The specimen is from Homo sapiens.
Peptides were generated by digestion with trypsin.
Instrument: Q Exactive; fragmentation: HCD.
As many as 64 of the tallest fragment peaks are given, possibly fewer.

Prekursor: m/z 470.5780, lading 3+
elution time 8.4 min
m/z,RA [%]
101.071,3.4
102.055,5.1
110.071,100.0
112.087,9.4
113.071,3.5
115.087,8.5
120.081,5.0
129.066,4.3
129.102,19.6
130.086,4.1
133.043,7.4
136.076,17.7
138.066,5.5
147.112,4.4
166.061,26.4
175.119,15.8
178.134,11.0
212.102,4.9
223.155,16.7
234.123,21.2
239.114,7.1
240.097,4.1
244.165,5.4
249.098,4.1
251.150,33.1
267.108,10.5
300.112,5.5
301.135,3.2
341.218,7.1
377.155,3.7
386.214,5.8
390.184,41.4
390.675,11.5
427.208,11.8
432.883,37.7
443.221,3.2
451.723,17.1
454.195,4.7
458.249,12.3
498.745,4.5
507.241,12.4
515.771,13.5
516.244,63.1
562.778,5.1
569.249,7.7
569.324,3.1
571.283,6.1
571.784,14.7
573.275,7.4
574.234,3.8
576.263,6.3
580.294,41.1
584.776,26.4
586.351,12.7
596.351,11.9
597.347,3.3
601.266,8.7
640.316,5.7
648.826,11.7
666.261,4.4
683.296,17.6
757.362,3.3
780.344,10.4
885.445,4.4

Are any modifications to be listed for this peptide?
Yes. On the peptide: carbamidomethylation on C5.

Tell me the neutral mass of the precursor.
Mass (neutral) 1408.712 Da, computed as (m/z − 1.00728) × 3.

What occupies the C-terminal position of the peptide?
That is lysine (K).

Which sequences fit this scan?
LHEQC[+57.0215]RPWRK, probability 0.99

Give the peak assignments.
147.112 y1+
586.351 y4+
515.771 y7++
580.294 y8++
648.826 y9++
432.883 y9+++
251.150 b2+
129.102 y1-H2O+
130.086 y1-NH3+
569.324 y4-NH3+
885.445 y6-NH3+
443.221 y6-NH3++
571.283 y8-H2O++
571.784 y8-NH3++
640.316 y9-NH3++
223.155 a2+
101.071 immonium Q
102.055 immonium E
110.071 immonium H
112.087 immonium R-NH3
133.043 immonium C(cam)